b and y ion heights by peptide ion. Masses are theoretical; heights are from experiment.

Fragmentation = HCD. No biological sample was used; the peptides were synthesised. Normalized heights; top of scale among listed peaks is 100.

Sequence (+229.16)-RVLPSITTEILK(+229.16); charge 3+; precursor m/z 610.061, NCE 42
193.639   6 [b1++] | 243.174   3 [b2++] | 245.184   2 [y2++] | 299.716   8 [b3++] | 348.242   9 [b4++] | 376.276   93 [y1] | 386.271   10 [b1] | 391.758   46 [b5++]
448.300   17 [b6++] | 485.340   10 [b2] | 489.360   100 [y2] | 498.824   25 [b7++] | 549.348   13 [b8++] | 598.424   9 [b3] | 602.444   40 [y3] | 613.869   20 [b9++]
670.411   1 [b10++] | 731.486   20 [y4] | 782.509   25 [b5] | 832.534   15 [y5] | 895.593   6 [b6] | 933.582   8 [y6] | 996.640   3 [b7] | 1226.731   8 [b9]

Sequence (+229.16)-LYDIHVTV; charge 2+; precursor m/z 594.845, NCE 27
110.071   13 [imm. H] | 219.134   3 [y2] | 318.202   2 [y3] | 436.247   100 [b5++] | 455.261   3 [y4] | 485.782   56 [b6++] | 536.305   34 [b7++] | 568.345   7 [y5]
621.345   21 [b3] | 734.429   22 [b4] | 871.488   9 [b5] | 970.556   2 [b6]

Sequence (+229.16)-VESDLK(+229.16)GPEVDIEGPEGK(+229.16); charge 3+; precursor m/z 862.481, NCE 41
329.239   41 [b1] | 330.200   2 [y4++] | 376.276   30 [y1] | 433.297   76 [y2] | 458.281   33 [b2] | 545.313   12 [b3] | 562.340   14 [y3] | 565.845   28 [b6++]
594.355   23 [b7++] | 642.882   5 [b8++] | 659.393   37 [y4] | 660.340   100 [b4] | 707.403   41 [b9++] | 716.414   84 [y5] | 756.937   10 [b10++] | 773.424   21 [b5]
814.451   98 [b11++] | 845.457   29 [y6] | 870.993   8 [b12++] | 907.009   3 [y13++] | 935.514   8 [b13++] | 958.541   31 [y7] | 963.551   6 [y14++] | 964.025   9 [b14++]
1064.581   2 [y16++] | 1073.568   13 [y8] | 1129.102   2 [y17++] | 1130.682   7 [b6] | 1172.636   4 [y9] | 1187.704   4 [b7] | 1398.731   5 [y11] | 1455.753   6 [y12]
1627.894   3 [b11]

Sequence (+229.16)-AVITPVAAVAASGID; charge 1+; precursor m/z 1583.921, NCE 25
400.276   16 [b2] | 513.360   24 [b3] | 614.407   59 [b4] | 810.529   20 [b6] | 881.566   36 [b7] | 952.603   39 [b8] | 970.520   16 [y11] | 1051.671   100 [b9]
1122.708   42 [b10] | 1193.745   64 [b11] | 1280.778   45 [b12] | 1337.799   22 [b13] | 1450.883   52 [b14]

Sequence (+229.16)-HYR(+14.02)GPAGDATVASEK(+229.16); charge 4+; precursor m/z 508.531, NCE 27
296.679   13 [y3++] | 332.197   6 [y4++] | 366.528   1 [b8+++] | 376.276   40 [y1] | 390.207   2 [b9+++] | 423.889   8 [b10+++] | 491.775   2 [b7++] | 505.318   27 [y2]
509.602   11 [b13+++] | 549.288   12 [b8++] | 584.807   20 [b9++] | 592.350   52 [y3] | 635.331   100 [b10++] | 663.387   29 [y4] | 684.865   73 [b11++] | 720.383   26 [b12++]
763.899   3 [b13++]